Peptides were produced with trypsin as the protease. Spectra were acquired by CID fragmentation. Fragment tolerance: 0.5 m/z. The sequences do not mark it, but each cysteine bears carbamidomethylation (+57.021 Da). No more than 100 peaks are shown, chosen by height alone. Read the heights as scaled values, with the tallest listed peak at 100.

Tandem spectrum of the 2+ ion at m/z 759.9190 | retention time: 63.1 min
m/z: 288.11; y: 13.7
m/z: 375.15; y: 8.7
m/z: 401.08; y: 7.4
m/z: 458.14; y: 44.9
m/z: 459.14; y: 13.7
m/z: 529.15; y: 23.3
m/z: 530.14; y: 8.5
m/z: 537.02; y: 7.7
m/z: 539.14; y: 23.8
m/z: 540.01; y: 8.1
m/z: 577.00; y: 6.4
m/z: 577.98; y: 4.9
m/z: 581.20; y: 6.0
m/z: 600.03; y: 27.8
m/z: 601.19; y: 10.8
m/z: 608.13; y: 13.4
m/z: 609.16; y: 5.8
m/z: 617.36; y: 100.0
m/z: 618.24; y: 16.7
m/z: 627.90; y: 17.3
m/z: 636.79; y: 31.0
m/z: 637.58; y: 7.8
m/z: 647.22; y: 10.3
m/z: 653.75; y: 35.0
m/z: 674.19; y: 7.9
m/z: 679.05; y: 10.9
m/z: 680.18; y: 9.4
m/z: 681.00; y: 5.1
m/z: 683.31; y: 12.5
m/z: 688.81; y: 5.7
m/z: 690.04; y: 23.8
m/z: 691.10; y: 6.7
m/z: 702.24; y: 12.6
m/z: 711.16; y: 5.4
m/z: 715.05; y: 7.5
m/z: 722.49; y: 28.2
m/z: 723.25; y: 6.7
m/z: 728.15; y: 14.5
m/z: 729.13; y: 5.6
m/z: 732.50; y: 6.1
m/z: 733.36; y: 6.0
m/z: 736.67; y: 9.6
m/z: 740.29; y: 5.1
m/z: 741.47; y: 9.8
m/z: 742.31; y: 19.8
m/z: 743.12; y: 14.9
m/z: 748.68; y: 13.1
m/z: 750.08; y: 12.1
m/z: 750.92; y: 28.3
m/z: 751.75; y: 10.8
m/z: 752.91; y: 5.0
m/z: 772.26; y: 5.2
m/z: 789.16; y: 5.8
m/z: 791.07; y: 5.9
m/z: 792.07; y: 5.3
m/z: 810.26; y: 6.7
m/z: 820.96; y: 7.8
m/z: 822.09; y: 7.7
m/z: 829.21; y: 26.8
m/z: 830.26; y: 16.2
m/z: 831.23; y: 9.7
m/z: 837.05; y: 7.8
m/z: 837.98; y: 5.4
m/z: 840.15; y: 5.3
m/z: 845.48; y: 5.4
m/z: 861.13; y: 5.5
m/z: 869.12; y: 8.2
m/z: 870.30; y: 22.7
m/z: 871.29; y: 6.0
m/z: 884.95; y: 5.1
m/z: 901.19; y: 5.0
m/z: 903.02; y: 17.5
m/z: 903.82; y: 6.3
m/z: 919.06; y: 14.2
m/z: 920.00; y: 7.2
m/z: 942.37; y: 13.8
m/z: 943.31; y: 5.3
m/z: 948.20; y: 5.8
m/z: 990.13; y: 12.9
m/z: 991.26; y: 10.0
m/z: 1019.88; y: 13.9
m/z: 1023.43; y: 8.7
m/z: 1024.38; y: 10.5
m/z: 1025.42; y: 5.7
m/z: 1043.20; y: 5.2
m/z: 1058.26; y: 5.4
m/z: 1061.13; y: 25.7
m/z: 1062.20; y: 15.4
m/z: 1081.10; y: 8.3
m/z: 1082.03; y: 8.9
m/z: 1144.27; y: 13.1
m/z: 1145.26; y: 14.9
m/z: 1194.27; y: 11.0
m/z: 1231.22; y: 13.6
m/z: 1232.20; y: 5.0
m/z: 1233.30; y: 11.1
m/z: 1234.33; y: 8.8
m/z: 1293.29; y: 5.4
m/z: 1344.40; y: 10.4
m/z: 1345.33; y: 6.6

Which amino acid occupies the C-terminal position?
Arginine, symbol R.

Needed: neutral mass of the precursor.
Taking the proton mass 1.00728 off the m/z and then multiplying by 2 gives 1517.823 Da.

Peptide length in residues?
14 amino acid residues.

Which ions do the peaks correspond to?
288.11 y(2), 375.15 b(3), 401.08 y(3), 458.14 y(4), 459.14 y(4)+i, 529.15 y(5), 530.14 y(5)+i, 577.00 b(5), 600.03 y(6), 601.19 y(6)+i, 636.79 y(12)²⁺, 690.04 b(6), 691.10 b(6)+i, 711.16 y(7)-NH3, 728.15 y(7), 729.13 y(7)+i, 750.92 precursor-H2O²⁺, 791.07 b(7), 829.21 y(8), 830.26 y(8)+i, 901.19 b(8)-H2O, 919.06 b(8), 920.00 b(8)+i, 942.37 y(9), 943.31 y(9)+i, 990.13 b(9), 991.26 b(9)+i, 1043.20 b(10)-H2O, 1061.13 b(10), 1062.20 b(10)+i, 1144.27 y(11), 1231.22 b(12), 1232.20 b(12)+i, 1344.40 b(13), 1345.33 b(13)+i

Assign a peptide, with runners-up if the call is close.
VFQSDITQAAGLLR - very strong

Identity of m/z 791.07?
Peak m/z 791.07 -> b(7): the first 7 residues (VFQSDIT), charge 1+.

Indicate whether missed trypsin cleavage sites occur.
The peptide contains none.

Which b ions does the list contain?
b3, b5, b6, b7, b8, b9, b10, b12 and b13.

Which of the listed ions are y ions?
y2, y3, y4, y5, y6, y7, y8, y9, y11 and y12.